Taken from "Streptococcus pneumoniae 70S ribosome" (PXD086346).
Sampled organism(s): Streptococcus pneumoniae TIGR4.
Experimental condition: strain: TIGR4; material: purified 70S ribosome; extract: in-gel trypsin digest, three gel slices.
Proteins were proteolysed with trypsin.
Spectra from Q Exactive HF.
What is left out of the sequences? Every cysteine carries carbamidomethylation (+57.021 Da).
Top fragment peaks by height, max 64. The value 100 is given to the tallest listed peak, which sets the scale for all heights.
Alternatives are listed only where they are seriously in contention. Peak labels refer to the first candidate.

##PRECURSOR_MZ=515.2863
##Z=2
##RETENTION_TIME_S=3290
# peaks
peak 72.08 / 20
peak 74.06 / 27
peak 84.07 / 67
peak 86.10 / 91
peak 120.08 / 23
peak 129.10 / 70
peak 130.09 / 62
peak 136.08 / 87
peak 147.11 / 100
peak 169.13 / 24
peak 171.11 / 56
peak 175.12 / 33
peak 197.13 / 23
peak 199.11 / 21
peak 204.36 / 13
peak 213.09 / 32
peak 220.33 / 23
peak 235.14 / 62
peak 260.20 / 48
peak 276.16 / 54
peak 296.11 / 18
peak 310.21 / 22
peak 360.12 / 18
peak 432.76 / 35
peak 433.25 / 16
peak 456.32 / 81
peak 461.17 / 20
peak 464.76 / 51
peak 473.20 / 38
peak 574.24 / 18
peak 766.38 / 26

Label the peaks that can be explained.
y1 +K: 147.11
y2 +L: 260.20
y4 +PV: 456.32
y8²⁺: 464.76
b2 +TP: 199.11
b4 +DM[+15.9949]: 461.17
y1-H2O: 129.10
y1-NH3: 130.09
a1: 74.06
a2: 171.11
internal-PV-CO: 169.13
internal-PV: 197.13
internal-PD: 213.09
internal-LPV: 310.21
internal-PDM[+15.9949]: 360.12
immonium V: 72.08
immonium L/I: 86.10

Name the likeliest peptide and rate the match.
TPDM[+15.9949]LPVLK
Confidence in the match: firm, 99%

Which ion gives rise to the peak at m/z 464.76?
At m/z 464.76: y8²⁺, corresponding to the last 8 residues (PDMLPVLK), charge 2+.

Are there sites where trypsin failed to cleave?
None present.

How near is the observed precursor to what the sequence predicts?
The calculated m/z comes out at 515.2861, for an error of +0.4 ppm.